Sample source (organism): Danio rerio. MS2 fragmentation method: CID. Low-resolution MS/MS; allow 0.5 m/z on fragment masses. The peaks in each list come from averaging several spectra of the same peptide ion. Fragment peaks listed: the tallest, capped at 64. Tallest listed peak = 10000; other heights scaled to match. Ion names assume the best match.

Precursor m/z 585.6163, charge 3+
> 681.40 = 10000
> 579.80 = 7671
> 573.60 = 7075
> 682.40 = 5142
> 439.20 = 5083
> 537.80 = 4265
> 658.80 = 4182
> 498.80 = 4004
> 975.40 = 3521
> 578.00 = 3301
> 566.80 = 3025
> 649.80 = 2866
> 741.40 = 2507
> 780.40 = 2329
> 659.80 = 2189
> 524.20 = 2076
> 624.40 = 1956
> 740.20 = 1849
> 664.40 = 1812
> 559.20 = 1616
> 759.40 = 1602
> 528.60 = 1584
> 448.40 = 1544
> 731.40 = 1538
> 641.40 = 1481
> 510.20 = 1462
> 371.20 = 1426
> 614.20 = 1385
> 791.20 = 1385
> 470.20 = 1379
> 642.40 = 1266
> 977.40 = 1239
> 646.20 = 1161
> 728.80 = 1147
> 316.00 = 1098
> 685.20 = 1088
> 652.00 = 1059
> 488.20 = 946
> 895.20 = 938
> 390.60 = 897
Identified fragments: y(3) +YTR 439.20, y(4) +A 510.20, y(5) +N 624.40, y(6) +G 681.40, y(7) +V 780.40, y(8) 2+ +D 448.40, y(9) 2+ +T 498.80, y(13) 2+ 685.20, y(14) 2+ +S 728.80, b(7) 759.40, b(9) +TD 975.40, b(9) 2+ 488.20, b(10) 2+ +V 537.80, b(13) 2+ +GNA 658.80, b(15) 2+ +YT 791.20, y(6)-NH3 664.40, b(7)-H2O 741.40, b(13)-H2O 2+ 649.80, b(14)-H2O 2+ or a(7) 731.40, p-H2O 3+ 579.80, y(6) isotope 682.40
What it could be:
1. LWSDASVTDVGNAYTR [very strong, 99%]
Molecular formula: C76H115N21O27; Order not fixed by the main ion series: L1-W2, D4-V7, Y14-T15